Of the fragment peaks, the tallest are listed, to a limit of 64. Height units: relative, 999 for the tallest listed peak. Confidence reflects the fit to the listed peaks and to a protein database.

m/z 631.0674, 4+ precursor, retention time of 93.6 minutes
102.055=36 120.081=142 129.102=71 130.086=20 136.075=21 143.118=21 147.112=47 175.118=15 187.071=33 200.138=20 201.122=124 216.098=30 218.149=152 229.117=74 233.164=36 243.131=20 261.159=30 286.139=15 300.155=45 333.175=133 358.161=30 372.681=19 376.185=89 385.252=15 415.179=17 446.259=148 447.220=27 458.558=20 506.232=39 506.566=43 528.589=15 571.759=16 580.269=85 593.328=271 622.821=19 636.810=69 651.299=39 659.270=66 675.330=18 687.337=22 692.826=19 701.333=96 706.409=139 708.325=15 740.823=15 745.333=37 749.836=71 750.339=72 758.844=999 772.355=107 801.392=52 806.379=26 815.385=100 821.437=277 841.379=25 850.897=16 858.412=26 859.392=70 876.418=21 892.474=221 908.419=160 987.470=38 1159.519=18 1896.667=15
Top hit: TNGRDDISKGDLEDIADLFLDAK
Confidence: 0.99
PTMs: none; Calculated mass: 2520.2344 Da; Error: +2.4 ppm; Matched intensity: 90%; Precursor neutral mass: 2520.240 Da
Labelled peaks: {"E immonium": 102.06, "F immonium": 120.08, "y1-H2O": 129.10, "y1-NH3": 130.09, "y1": 147.11, "AD internal": 187.07, "y2-H2O": 200.14, "y2-NH3": 201.12, "b2": 216.10, "y2": 218.15, "DI internal": 229.12, "LF-CO internal": 233.16, "LE internal": 243.13, "LF internal": 261.16, "GDL internal": 286.14, "DIA internal": 300.16, "y3": 333.18, "DLE internal": 358.16, "DLF internal": 376.19, "GDLE internal": 415.18, "y4": 446.26, "ADLF internal": 447.22, "b14³⁺": 506.23, "b14³⁺ isotope": 506.57, "b11-NH3²⁺": 571.76, "b11²⁺": 580.27, "y5": 593.33, "b12²⁺": 636.81, "b6": 659.27, "b13²⁺": 701.33, "y6": 706.41, "b14-H2O²⁺": 749.84, "b14-H2O²⁺ isotope": 750.34, "b14²⁺": 758.84, "b7": 772.36, "b15-H2O²⁺": 806.38, "b15²⁺": 815.39, "y7": 821.44, "b8-H2O": 841.38, "b16²⁺": 850.90, "b8": 859.39, "y8": 892.47, "b17²⁺": 908.42, "b11": 1159.52}

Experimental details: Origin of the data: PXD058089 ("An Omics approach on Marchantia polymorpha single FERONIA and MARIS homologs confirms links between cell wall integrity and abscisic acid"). Taxonomy: Marchantia polymorpha. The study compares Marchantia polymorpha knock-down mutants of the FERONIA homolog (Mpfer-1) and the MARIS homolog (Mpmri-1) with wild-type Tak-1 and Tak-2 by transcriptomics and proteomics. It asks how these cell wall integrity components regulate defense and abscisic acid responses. Recorded for this sample: run type: fraction series; material: thallus with rhizoids; pooled conditions: Tak-1, Tak-2, Mpfer-1, Mpmri-1; extract: strong cation exchange fractionation; fraction: SCX fraction 8. Protein digestion was performed with trypsin. The peptide ions were fragmented by HCD; the mass spectrometer was Q Exactive Plus.